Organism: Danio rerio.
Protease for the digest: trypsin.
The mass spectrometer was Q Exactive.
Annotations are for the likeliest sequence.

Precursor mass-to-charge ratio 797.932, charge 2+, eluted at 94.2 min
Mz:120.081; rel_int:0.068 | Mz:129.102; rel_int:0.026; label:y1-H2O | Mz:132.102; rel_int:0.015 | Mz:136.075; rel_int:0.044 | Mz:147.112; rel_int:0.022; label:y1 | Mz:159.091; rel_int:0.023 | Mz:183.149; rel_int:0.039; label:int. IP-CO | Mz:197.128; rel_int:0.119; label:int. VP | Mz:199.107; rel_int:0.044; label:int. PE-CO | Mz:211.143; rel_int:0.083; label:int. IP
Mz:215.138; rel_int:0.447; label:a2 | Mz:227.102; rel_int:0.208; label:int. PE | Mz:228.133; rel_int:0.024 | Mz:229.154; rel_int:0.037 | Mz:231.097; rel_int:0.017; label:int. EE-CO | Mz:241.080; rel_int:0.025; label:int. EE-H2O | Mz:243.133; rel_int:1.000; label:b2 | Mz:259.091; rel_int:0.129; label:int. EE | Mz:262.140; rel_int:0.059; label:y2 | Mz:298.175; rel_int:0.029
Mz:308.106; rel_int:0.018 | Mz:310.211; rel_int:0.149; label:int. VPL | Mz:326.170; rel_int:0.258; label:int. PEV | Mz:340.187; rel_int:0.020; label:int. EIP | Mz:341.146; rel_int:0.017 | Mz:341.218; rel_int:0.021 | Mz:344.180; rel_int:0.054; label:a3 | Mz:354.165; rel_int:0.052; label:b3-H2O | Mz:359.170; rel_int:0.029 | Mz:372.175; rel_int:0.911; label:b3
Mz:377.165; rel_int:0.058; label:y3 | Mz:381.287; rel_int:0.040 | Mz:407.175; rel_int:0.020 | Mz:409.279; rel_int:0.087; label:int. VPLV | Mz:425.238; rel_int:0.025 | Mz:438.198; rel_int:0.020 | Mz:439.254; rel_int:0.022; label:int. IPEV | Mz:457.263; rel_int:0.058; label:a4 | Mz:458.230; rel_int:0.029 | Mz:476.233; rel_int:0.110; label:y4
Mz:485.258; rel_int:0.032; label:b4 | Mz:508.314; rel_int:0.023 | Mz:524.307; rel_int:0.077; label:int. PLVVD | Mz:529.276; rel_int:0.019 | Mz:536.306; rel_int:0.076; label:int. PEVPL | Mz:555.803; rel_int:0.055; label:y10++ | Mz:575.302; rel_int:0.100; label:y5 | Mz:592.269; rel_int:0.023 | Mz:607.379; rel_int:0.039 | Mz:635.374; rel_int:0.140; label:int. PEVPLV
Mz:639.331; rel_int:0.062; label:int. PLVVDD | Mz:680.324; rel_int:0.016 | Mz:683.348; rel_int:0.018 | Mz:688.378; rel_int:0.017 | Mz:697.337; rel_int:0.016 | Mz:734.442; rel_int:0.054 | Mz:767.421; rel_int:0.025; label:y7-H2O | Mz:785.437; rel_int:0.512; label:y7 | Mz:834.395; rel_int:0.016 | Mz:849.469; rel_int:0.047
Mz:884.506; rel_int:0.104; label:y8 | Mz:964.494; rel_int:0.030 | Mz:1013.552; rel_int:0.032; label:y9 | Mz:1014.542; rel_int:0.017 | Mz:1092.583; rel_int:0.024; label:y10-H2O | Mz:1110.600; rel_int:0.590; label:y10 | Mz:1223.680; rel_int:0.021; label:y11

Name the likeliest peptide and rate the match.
{"IEEIPEVPLVVDDK": "confident, 99%"}

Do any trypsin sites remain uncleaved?
No missed cleavages.

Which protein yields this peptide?
Ribosomal protein L4 (rpl4, Q7ZW95), residues 144 to 157.

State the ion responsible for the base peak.
The ion at m/z 243.133 is b2, corresponding to the first 2 residues (IE), charge 1+.